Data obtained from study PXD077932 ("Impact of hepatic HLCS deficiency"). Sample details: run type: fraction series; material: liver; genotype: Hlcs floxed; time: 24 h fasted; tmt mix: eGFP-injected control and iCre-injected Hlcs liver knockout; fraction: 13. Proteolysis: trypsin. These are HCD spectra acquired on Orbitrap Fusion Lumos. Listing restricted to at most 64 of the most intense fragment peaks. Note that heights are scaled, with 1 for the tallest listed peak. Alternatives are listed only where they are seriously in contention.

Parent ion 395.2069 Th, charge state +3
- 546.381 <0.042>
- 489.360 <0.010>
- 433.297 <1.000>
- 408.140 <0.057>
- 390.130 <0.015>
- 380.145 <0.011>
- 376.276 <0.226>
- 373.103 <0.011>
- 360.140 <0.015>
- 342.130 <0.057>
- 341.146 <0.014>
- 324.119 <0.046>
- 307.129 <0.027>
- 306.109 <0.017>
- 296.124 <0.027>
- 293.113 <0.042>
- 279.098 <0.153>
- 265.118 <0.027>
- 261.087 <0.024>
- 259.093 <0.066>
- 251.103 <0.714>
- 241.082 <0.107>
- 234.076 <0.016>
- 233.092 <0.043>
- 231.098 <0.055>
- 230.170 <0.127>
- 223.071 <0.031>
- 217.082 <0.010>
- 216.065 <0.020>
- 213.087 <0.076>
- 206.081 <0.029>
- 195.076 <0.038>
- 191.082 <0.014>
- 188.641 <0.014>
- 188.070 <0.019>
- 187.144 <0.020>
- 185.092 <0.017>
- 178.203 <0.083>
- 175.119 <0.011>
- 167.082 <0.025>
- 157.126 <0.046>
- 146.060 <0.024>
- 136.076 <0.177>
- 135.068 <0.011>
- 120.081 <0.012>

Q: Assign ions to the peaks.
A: 376.276 -> y1 +K(tmt) | 188.641 -> y1++ | 433.297 -> y2 +G | 546.381 -> y3 +I | 279.098 -> b2 +DY | 408.140 -> b3 +E | 261.087 -> b2-H2O | 390.130 -> b3-H2O | 251.103 -> a2 | 380.145 -> a3 | 213.087 -> internal-ET-H2O | 231.098 -> internal-ET | 241.082 -> internal-EE-H2O | 259.093 -> internal-EE | 265.118 -> internal-YE-CO | 293.113 -> internal-YE | 342.130 -> internal-EET-H2O | 360.140 -> internal-EET | 136.076 -> immonium Y | 230.170 -> tag ion

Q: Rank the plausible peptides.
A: {"DYEETIGK(tmt)": "95%"}

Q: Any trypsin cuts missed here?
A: Count: 0.

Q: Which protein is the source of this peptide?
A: Alpha-aminoadipic semialdehyde dehydrogenase (Aldh7a1, Q9DBF1), residues 87 to 94.